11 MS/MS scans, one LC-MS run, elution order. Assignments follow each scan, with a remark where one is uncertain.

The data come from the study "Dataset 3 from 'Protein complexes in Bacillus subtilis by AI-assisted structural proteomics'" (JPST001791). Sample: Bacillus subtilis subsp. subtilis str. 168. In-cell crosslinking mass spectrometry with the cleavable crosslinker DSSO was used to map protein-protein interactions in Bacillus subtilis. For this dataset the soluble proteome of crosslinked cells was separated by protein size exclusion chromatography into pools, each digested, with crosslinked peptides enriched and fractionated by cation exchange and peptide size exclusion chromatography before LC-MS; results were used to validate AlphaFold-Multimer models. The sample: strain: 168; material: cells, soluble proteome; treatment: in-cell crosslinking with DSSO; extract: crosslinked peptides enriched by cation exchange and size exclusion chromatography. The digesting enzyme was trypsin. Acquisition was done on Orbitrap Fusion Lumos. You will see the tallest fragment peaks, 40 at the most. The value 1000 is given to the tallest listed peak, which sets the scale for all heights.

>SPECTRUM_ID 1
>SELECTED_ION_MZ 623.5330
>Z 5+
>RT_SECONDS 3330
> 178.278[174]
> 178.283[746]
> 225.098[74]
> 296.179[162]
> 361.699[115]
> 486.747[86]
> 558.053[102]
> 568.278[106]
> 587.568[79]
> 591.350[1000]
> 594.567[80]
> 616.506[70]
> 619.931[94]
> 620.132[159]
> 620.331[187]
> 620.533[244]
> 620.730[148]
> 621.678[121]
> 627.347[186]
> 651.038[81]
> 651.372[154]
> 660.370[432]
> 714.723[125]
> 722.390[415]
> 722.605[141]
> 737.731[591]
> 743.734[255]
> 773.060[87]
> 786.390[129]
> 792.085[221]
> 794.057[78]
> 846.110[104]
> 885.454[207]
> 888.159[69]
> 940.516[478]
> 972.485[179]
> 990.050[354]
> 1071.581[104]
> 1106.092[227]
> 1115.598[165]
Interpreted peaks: {"225.098": "b2", "296.179": "y5++", "361.699": "y6++", "486.747": "y8++", "568.278": "y9++", "591.350": "y5", "619.931": "precursor-H2O^5", "620.132": "precursor-NH3^5", "620.331": "precursor-NH3^5 iso1", "620.533": "precursor-NH3^5 iso2", "620.730": "precursor-NH3^5 iso3", "627.347": "b17+++", "660.370": "b18+++", "714.723": "b19+++", "722.390": "y6", "743.734": "b20+++", "885.454": "y7", "940.516": "b17++", "972.485": "y8", "990.050": "b18++", "1071.581": "b19++", "1106.092": "b20-H2O++"}
Matches: {"SHQLLLRAGFIRQNTSGVYSYMPLAYK": "probable"}
Error: +0.2 ppm | Matched intensity: 63% | Source protein: Proline--tRNA ligase (proS, O31755) | Residues: 22-48

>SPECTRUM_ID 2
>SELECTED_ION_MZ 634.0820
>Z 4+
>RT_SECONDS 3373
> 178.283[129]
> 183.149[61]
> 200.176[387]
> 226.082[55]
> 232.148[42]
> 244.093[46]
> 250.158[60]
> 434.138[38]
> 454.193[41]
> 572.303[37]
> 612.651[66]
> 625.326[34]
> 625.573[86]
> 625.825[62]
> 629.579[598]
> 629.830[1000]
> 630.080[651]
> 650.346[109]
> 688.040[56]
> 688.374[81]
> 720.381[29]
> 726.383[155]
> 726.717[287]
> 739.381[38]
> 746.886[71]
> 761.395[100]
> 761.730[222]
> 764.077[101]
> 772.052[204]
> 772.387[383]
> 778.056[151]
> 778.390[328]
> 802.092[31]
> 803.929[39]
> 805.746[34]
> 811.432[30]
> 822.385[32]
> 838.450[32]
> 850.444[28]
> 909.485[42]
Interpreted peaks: {"226.082": "b2-H2O", "244.093": "b2", "454.193": "b4-H2O", "572.303": "y10++", "612.651": "y16+++", "629.579": "precursor-H2O++++", "629.830": "precursor-NH3++++", "630.080": "precursor-NH3++++ iso1", "650.346": "y17+++", "688.040": "y18+++", "688.374": "y18+++ iso1", "726.383": "y19+++", "726.717": "y19+++ iso1", "739.381": "y6", "764.077": "y20+++", "802.092": "y21+++", "838.450": "y7", "909.485": "y8"}
Matches: {"ENLDIIHAHYALPHAVC[+71.0371]AYLAK": "probable"}
Source protein: N-acetyl-alpha-D-glucosaminyl L-malate synthase (bshA, P42982) | Residues: 86-107

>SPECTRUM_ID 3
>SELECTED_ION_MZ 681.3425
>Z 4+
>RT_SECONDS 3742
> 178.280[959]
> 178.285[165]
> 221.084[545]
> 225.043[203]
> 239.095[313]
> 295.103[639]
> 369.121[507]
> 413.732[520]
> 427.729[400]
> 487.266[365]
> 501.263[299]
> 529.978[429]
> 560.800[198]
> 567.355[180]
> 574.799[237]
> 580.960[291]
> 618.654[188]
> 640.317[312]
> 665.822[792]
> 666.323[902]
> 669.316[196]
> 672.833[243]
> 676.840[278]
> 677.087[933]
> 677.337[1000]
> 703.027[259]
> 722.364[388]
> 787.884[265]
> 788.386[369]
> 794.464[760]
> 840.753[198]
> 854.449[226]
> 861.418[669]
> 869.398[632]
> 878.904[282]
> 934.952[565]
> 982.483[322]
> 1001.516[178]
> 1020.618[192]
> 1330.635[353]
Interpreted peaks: {"427.729": "b8++", "501.263": "b9++", "574.799": "b10++", "580.960": "b15+++", "618.654": "b16+++", "640.317": "b11++", "665.822": "y12++", "666.323": "y12++ iso1", "676.840": "precursor-H2O++++", "677.087": "precursor-NH3++++", "677.337": "precursor-NH3++++ iso1", "722.364": "y13++", "787.884": "y14++", "788.386": "y14++ iso1", "854.449": "b8", "861.418": "y15++", "869.398": "y8", "934.952": "y16++", "982.483": "y9", "1001.516": "b9", "1330.635": "y12"}
Matches: {"HTKPGGYLFFMIPNHLFESSQSGK": "probable"}
Error: +1.3 ppm | Matched intensity: 57% | Source protein: Uncharacterized protein YtxK (ytxK, P37876) | Residues: 230-253

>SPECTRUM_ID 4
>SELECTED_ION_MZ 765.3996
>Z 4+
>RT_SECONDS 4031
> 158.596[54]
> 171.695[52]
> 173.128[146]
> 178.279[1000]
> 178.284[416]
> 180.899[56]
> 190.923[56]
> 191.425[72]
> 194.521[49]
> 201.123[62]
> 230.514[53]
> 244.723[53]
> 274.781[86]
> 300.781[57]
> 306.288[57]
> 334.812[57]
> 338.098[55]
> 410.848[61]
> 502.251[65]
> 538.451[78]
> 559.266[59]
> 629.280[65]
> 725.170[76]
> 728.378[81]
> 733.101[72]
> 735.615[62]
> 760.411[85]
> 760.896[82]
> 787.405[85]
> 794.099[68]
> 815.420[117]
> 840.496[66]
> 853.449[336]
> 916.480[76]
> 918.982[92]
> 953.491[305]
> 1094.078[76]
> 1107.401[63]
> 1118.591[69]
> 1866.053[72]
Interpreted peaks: {"173.128": "a2", "201.123": "b2", "502.251": "b5", "760.896": "precursor-H2O++++", "815.420": "y20+++", "953.491": "y24+++", "1094.078": "y18++", "1118.591": "y9"}
Matches: {"SIDSVIEQYVSVVRPMHNQFVEPTKR": "possible"}

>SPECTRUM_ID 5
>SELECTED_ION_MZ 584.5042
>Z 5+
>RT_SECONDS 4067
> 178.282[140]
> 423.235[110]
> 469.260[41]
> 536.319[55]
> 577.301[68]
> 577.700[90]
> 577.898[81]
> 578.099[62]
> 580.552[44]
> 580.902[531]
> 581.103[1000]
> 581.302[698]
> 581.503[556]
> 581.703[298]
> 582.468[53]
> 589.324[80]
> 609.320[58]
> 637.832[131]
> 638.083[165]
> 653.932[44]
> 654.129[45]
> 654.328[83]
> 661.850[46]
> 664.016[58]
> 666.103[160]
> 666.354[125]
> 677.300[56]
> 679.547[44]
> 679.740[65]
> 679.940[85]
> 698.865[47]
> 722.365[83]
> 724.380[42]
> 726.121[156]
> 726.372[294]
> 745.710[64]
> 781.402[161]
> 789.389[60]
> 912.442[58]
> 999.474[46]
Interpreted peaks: {"423.235": "y3", "536.319": "y4", "580.902": "precursor-H2O^5", "581.103": "precursor-NH3^5", "581.302": "precursor-NH3^5 iso1", "581.503": "precursor-NH3^5 iso2", "581.703": "precursor-NH3^5 iso3", "722.365": "y19+++", "724.380": "y6", "781.402": "y7", "912.442": "y8", "999.474": "y9"}
Matches: {"QELNLRPDRPFVLFGHSMGGMITFR": "probable"}
Error: +0.1 ppm | Matched intensity: 60% | Source protein: Surfactin synthase thioesterase subunit (srfAD, Q08788) | Residues: 70-94

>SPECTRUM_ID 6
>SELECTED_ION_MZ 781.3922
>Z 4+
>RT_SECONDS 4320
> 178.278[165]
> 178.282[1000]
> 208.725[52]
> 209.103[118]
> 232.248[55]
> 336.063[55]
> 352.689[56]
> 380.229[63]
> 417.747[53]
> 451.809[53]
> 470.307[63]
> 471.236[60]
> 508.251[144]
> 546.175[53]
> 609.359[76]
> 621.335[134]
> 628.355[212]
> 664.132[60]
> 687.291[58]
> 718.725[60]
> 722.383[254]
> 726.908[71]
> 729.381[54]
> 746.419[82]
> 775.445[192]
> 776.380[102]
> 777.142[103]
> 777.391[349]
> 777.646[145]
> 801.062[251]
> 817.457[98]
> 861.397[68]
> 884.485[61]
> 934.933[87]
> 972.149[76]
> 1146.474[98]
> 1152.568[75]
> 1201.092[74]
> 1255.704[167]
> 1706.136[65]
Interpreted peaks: {"209.103": "b2", "352.689": "b7-H2O++", "380.229": "int. PPGK", "508.251": "b5", "609.359": "y5", "621.335": "b6", "628.355": "y11++", "722.383": "b7", "746.419": "y6", "777.142": "precursor-NH3++++", "777.391": "precursor-NH3++++ iso1", "777.646": "precursor-NH3++++ iso2", "801.062": "y21+++", "817.457": "y7", "972.149": "y26+++", "1152.568": "y20++", "1201.092": "y21++", "1255.704": "y11"}
Matches: {"HAGELLTPPGKDEMDEFPELVAHTFTIK": "probable"}
Error: -1.1 ppm | Matched intensity: 49% | Source protein: Uncharacterized protein YqeH (yqeH, P54453) | Residues: 299-326

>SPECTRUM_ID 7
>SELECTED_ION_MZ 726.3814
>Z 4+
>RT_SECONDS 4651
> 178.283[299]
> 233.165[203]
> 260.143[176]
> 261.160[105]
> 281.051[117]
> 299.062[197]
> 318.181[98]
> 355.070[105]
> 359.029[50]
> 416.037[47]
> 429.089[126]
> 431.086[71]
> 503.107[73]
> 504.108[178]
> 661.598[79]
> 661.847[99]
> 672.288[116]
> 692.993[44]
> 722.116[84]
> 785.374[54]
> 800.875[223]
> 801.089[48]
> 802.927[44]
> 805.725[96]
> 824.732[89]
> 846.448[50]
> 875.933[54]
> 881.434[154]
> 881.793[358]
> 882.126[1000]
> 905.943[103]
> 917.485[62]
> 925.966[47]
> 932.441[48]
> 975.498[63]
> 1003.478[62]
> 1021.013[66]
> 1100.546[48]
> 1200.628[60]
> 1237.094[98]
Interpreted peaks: {"260.143": "b2", "318.181": "int. FIG", "661.598": "y22++++", "661.847": "y22++++ iso1", "672.288": "y5", "785.374": "y6", "800.875": "y13++", "881.793": "y22+++", "882.126": "y22+++ iso1", "905.943": "y15++", "932.441": "y7", "1003.478": "y8", "1200.628": "b21-NH3++"}
Matches: {"MKPFVFITKPIPEEIEAFIGEHC[+71.0371]R": "probable"}
Source protein: Glyoxylate reductase / Glyoxylate reductase / Hydroxypyruvate reductase (B4122_1746, A0AAP1E3X5) | Residues: 1-24

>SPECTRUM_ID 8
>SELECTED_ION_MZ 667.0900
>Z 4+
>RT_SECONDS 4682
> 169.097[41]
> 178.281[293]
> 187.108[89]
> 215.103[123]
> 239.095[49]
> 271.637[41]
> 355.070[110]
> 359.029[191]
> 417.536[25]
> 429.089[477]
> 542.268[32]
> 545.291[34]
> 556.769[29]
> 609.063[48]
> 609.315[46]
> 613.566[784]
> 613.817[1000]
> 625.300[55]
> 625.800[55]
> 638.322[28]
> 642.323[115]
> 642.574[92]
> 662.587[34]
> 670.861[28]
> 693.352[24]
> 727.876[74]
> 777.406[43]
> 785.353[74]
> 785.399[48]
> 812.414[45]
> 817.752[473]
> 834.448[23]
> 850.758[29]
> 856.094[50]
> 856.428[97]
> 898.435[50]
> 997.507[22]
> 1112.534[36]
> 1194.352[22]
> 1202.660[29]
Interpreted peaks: {"187.108": "a2", "215.103": "b2", "271.637": "y4++", "542.268": "y4", "556.769": "y10++", "613.566": "y21++++", "613.817": "y21++++ iso1", "625.300": "y11++", "625.800": "y11++ iso1", "642.323": "y22++++", "642.574": "y22++++ iso1", "662.587": "precursor-H2O++++", "693.352": "y18+++", "777.406": "b13++", "785.353": "y7", "785.399": "y20+++", "817.752": "y21+++", "856.094": "y22+++", "856.428": "y22+++ iso1", "898.435": "y8", "997.507": "y9", "1112.534": "y10"}
Matches: {"VDPYLRPLYDALHDVLGADHTER": "probable"}
Error: +0.5 ppm | Matched intensity: 68% | Source protein: PhoH-like protein (phoH, P46343) | Residues: 187-209

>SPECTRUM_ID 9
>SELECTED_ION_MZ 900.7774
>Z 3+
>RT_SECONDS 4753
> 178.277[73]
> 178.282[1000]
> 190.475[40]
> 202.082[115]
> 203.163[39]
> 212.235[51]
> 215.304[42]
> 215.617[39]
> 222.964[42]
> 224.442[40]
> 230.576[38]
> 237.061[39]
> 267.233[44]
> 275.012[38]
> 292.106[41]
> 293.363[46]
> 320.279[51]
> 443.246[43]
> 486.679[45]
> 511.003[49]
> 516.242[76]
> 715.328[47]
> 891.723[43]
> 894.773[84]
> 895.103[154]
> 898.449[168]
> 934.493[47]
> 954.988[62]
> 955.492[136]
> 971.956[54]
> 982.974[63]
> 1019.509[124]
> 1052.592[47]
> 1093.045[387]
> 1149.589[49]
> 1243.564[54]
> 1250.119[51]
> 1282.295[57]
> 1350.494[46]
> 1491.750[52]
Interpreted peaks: {"202.082": "b2", "516.242": "b5", "894.773": "precursor-H2O+++", "895.103": "precursor-NH3+++", "898.449": "y15++", "954.988": "y16++", "955.492": "y16++ iso1", "1019.509": "y17++", "1093.045": "y18++", "1149.589": "y19++", "1250.119": "y21++"}
Matches: {"SNSNLFEINC[+71.0371]NEEKLESFVTALK": "probable"}
Source protein: Immunity protein WapI (wapI, Q07836) | Residues: 107-129

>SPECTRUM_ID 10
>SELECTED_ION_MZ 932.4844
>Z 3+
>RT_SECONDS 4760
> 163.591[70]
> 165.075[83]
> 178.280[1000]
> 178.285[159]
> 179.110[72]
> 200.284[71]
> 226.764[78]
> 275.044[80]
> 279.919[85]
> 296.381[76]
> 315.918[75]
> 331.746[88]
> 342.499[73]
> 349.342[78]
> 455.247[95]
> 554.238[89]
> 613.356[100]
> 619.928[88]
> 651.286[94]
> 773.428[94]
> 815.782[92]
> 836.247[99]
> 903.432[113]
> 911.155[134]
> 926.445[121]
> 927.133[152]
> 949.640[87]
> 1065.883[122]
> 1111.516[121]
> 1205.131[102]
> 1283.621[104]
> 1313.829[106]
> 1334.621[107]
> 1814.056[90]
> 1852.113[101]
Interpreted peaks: {"613.356": "b6", "773.428": "y7", "911.155": "precursor-CH4SO+++", "1205.131": "y22++", "1334.621": "y12"}
Matches: {"SGIELLIHVGLETVNM[Oxidation]NGEGFTAHIK": "possible"}

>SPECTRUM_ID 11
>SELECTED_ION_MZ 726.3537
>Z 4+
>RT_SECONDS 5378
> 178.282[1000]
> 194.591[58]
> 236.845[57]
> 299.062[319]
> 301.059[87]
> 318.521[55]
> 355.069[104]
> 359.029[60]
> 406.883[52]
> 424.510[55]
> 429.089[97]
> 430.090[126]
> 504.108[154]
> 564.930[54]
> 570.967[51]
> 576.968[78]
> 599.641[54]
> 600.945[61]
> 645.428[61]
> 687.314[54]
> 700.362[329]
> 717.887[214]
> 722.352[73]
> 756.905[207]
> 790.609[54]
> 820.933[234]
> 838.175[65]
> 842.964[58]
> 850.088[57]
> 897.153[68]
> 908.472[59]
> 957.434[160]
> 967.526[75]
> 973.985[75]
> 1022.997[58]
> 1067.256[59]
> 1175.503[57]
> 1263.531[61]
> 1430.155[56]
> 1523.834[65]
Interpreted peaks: {"700.362": "b12++", "756.905": "b13++", "820.933": "b14++", "957.434": "y8", "1175.503": "y10"}
Matches: {"READRIESIISELQSSMDSSLNM[Oxidation]FK": "possible"}